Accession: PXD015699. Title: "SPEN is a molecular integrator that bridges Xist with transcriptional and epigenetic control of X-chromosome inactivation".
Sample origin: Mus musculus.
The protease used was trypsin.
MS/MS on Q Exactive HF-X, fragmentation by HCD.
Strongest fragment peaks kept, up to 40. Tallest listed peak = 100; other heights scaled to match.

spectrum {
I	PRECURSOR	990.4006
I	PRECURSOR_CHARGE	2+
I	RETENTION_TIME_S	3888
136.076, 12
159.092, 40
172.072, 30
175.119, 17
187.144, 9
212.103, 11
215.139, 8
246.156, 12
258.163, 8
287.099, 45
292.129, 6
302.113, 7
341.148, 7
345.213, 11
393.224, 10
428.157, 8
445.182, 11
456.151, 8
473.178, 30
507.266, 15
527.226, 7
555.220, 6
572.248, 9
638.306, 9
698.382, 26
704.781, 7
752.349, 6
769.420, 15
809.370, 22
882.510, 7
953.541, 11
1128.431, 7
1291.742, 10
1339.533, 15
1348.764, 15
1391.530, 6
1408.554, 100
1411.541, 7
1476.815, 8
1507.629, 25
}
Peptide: NGDWVCP[Oxidation]NPS[Dehydrated]CGNMNFAR - 20% / NGDWVCPNP[Oxidation]S[Dehydrated]CGNMNFAR - 20%
Fragment annotation (first sequence): 159.09 = imm W, 172.07 = b2, 175.12 = y1, 212.10 = int(NP), 246.16 = y2, 287.10 = b3, 302.11 = int(DW), 393.22 = y3, 428.16 = int(CP[Oxidation]NP), 445.18 = a4, 456.15 = b4-NH3, 473.18 = b4, 507.27 = y4, 555.22 = b5-NH3, 572.25 = b5, 638.31 = y5, 704.78 = y13²⁺, 752.35 = y6, 809.37 = y7, 1391.53 = y13-NH3, 1408.55 = y13, 1507.63 = y14